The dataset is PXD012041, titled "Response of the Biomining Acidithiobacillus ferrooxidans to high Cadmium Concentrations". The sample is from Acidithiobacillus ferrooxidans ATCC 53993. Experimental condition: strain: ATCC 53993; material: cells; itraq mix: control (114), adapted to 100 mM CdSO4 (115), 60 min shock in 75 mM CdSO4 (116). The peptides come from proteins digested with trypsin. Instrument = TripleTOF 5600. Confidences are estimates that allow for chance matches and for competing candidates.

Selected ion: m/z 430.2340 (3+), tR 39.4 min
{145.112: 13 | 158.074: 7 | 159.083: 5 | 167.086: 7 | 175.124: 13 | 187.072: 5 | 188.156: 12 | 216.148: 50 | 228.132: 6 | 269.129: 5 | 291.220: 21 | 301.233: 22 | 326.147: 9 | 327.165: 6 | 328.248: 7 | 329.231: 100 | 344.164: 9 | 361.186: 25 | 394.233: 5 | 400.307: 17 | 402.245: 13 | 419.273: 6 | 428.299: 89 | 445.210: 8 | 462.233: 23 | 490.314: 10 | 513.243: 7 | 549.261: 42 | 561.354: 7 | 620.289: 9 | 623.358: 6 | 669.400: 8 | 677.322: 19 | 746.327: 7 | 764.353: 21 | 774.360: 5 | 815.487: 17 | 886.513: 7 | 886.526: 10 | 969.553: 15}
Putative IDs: {"(itraq4)-AIVPSGASTGER": "near certain"}
Modifications: an iTRAQ 4-plex tag on the N-terminus; Neutral mass: 1287.680 Da
Ions assigned: 187.072 = int. GE, 216.148 = b1, 301.233 = a2, 329.231 = b2, 361.186 = y3, 400.307 = a3, 428.299 = b3, 445.210 = y4-NH3, 462.233 = y4, 549.261 = y5, 620.289 = y6, 669.400 = b6, 677.322 = y7, 764.353 = y8